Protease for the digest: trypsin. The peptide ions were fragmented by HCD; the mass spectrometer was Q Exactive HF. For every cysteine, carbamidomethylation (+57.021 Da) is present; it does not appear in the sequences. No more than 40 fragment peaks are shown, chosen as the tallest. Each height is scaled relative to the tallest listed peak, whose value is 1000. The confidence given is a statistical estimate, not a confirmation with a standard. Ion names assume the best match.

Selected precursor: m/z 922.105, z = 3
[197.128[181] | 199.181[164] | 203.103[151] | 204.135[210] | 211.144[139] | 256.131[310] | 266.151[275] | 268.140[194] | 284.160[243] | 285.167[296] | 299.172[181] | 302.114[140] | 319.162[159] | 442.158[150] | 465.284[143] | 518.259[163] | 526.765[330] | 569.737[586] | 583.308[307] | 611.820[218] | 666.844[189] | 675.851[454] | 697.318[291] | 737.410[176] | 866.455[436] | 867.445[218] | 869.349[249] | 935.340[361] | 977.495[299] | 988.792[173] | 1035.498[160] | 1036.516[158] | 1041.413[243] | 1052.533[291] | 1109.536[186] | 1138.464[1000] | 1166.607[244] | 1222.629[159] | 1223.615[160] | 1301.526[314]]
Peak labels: 1138.464 -> y(11), 569.737 -> y(11)++, 675.851 -> b(12)++, 866.455 -> b(8), 526.765 -> b(9)++, 1301.526 -> y(12), 583.308 -> b(10)++, 285.167 -> b(2), 1052.533 -> b(9), 697.318 -> y(6), 1041.413 -> y(10), 611.820 -> b(11)++, 204.135 -> y(2), 268.140 -> b(2)-NH3, 666.844 -> b(12)-H2O++, 299.172 -> internal QGL, 737.410 -> b(7), 518.259 -> b(9)-NH3++, 1035.498 -> b(9)-NH3, 1222.629 -> b(11), 319.162 -> y(3), 442.158 -> internal PGDGD
Candidates:
* QRPGQGLEWIGQIYPGDGDTNYN[Deamidated]GK [98%]
Calculated monoisotopic mass: 2763.2889 Da | Bonds covered: 13 of 24 | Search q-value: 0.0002